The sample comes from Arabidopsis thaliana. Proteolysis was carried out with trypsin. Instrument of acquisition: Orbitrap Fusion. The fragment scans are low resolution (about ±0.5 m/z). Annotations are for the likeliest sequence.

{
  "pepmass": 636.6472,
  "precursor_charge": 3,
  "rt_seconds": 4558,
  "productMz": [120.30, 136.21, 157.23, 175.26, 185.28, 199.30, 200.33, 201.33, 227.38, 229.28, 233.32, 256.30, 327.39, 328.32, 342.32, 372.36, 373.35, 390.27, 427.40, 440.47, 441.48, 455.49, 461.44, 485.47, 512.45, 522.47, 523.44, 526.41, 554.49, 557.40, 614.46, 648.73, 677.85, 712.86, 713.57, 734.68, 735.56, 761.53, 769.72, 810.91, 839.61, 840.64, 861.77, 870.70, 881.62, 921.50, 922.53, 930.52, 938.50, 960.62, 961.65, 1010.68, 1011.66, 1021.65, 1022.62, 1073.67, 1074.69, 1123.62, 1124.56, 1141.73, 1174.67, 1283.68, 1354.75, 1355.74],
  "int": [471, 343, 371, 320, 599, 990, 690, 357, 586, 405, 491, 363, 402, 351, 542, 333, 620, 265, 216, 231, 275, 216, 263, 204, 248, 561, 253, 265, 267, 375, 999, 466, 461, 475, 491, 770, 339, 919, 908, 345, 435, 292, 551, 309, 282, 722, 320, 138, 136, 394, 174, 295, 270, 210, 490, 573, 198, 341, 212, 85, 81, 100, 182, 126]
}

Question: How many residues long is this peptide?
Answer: Peptide length = 17 residues.

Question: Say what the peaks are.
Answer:
373.35: y3 +PEK
557.40: y5 +PS
614.46: y6 +G
761.53: y7 +F
921.50: y8 +C[+57.0215]
461.44: y8(2+)
1022.62: y9 +T
1123.62: y10 +T
1283.68: y11 +C[+57.0215]
1354.75: y12 +A
677.85: y12(2+)
227.38: b2 +LL
342.32: b3 +D
455.49: b4 +I
554.49: b5 +V
881.62: b16(2+)
485.47: b9-H2O(2+)
199.30: a2
427.40: a4
526.41: a5
120.30: imm. F
922.53: y8 M+1
1124.56: y10 M+1
1355.74: y12 M+1

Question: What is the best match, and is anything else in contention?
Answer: LLDIVAC[+57.0215]TTC[+57.0215]FGPSPEK
Estimated confidence: very strong, 99%

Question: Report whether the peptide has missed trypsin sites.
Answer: Missed sites: 0.

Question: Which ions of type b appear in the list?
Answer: b2, b3, b4, b5 and b16.

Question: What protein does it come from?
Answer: Protein REDUCED CHLOROPLAST COVERAGE 1 (REC1, F4HS99), residues 111 to 127; the same sequence is also encoded elsewhere (other genes: 4).